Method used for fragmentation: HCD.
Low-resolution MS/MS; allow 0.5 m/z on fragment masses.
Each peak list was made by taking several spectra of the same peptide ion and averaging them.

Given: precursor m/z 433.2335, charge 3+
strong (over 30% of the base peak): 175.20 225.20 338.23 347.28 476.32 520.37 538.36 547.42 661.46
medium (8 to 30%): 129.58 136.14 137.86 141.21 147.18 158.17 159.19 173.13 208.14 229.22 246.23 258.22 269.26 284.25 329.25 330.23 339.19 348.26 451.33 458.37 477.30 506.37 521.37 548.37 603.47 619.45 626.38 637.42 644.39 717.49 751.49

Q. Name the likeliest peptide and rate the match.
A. {"SHILSVNAETAR": "99%"}

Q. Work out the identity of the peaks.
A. b2 225.20, y3 347.28, b3 338.23, y5 547.42, y1 175.20, b5-H2O 520.37, y4 476.32, b5 538.36, y6 661.46, b4 451.33, y1-NH3 158.17, y2 246.23, y6-NH3 644.39, b6-H2O 619.45, y3-NH3 330.23, y2-NH3 229.22, y3-H2O 329.25, b7 751.49, b6 637.42, b5-H2O iso1 521.37, y4 iso1 477.30, y5 iso1 548.37

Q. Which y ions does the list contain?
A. y1, y2, y3, y4, y5 and y6.